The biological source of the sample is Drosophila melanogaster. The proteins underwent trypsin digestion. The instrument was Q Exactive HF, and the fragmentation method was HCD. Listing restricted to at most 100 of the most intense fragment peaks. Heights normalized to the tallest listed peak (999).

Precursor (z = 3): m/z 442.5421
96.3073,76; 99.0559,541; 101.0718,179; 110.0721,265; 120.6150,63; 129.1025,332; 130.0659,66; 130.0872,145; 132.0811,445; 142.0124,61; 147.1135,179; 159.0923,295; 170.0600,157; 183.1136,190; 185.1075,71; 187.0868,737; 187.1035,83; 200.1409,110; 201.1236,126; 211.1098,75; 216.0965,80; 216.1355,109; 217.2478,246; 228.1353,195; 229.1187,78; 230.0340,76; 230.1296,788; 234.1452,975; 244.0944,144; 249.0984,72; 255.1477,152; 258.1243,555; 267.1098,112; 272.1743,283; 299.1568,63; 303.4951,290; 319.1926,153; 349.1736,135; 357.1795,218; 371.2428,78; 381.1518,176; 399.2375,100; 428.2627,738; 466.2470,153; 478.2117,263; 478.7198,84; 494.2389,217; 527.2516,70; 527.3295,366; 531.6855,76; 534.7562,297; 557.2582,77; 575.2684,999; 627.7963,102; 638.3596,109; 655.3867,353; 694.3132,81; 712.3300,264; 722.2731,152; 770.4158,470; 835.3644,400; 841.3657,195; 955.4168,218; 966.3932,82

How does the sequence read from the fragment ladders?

The precursor ion at m/z 442.5421 carries charge 3+, so its neutral mass is 1324.604 Da.

The y ladder begins at 19.018 (water plus a proton) and is read from the C-terminus:
y1 147.1135: +128.0957 = K
y2 234.1452: +87.0317 = S
y3 349.1736: +115.0284 = D
y4 478.2117: +129.0381 = E
y5 575.2684: +97.0567 = P
y6 712.3300: +137.0616 = H
y7 841.3657: +129.0357 = E
y8 955.4168: +114.0511 = N
From the last y ion to the whole peptide (MH+): 370.19 = an open gap

These steps get as far as [370.19]NEHPEDSK, leaving the gaps open.

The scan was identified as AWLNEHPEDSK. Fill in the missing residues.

370.19: AWL, 370.200 by calculation
Whole peptide: calculated 1324.605 Da, measured 1324.604.

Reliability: 99%
Peak assignments: 147.1135 y1 +K, 234.1452 y2 +S, 349.1736 y3 +D, 478.2117 y4 +E, 575.2684 y5 +P, 712.3300 y6 +H, 841.3657 y7 +E, 955.4168 y8 +N, 534.7562 y9 2+ +L, 627.7963 y10 2+ +W, 258.1243 b2 +AW, 129.1025 y1-H2O, 130.0872 y1-NH3, 216.1355 y2-H2O, 557.2582 y5-H2O, 694.3132 y6-H2O, 230.1296 a2, 357.1795 LNE internal, 381.1518 NEH internal, 494.2389 LNEH internal, 110.0721 Imm-H, 159.0923 Imm-W